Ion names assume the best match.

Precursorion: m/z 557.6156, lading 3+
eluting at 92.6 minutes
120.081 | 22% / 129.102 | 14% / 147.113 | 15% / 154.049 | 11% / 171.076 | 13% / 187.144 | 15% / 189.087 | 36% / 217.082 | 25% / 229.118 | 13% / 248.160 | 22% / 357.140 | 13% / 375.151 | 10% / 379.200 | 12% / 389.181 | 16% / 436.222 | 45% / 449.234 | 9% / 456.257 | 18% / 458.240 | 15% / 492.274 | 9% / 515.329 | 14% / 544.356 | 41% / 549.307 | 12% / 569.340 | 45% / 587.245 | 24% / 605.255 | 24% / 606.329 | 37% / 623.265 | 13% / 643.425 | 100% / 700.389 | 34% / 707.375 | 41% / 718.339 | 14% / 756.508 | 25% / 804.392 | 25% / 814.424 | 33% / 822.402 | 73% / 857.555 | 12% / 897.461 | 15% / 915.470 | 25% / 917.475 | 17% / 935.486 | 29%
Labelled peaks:
  147.113 y1 +K
  248.160 y2 +T
  379.200 y3 +M
  436.222 y4 +G
  549.307 y5 +I
  606.329 y6 +G
  707.375 y7 +T
  822.402 y8 +D
  935.486 y9 +I
  217.082 b2 +SE
  375.151 b4 +GT
  623.265 b6 +FT
  129.102 y1-H2O
  804.392 y8-H2O
  917.475 y9-H2O
  357.140 b4-H2O
  605.255 b6-H2O
  718.339 b7-H2O
  189.087 a2
  229.118 int(ID)
  120.081 imm(F)
Call: SEGTFTIIDTGIGMTK (prob. 0.99)
PTMs: none
Theoretical neutral mass: 1669.8233 Da
Mass error: +1.0 ppm
Cleavages seen: 12 of 15
Protein: Heat shock protein 83 (LOC113496266, A0A7E5VSK5)
Organism: Trichoplusia ni

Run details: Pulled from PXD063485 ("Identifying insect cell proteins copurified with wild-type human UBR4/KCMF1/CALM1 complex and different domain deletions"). Species of origin: Trichoplusia ni. Experimental condition: strain: High Five cells; material: purified recombinant human UBR4/KCMF1/CALM1 complex with copurified insect proteins; extract: HisTrap affinity and size-exclusion purification. enzyme=trypsin. Spectra from Orbitrap Exploris 480, fragmentation method HCD.